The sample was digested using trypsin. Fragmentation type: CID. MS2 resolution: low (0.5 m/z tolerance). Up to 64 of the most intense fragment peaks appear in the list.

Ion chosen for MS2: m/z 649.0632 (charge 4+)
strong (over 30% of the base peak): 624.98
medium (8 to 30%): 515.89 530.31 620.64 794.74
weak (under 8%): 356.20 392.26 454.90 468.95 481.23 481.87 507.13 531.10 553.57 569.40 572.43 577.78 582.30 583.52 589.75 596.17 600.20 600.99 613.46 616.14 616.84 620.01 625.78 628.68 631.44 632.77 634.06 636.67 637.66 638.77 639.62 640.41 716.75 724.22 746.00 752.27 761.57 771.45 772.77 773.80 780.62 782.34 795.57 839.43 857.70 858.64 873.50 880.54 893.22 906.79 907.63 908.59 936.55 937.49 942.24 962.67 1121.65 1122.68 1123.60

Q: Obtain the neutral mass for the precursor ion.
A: Using (m/z − 1.00728) × 4, the mass is 2592.224 Da.

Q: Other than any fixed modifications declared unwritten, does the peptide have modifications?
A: Yes, this peptide carries phosphorylation on S9.

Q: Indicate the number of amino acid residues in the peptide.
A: It has 23 residues.

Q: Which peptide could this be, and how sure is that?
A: TSHQQEAGS(ph)PSLQLLPSIEEHPK
P(correct): 95%
Runners-up: none close

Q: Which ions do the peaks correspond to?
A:
530.31	y14^3
582.30	b5
624.98	precursor-H3PO4^4
752.27	y6
780.62	b15-H3PO4^2
794.74	y14^2
906.79	y16^2
936.55	y8
937.49	y8 iso1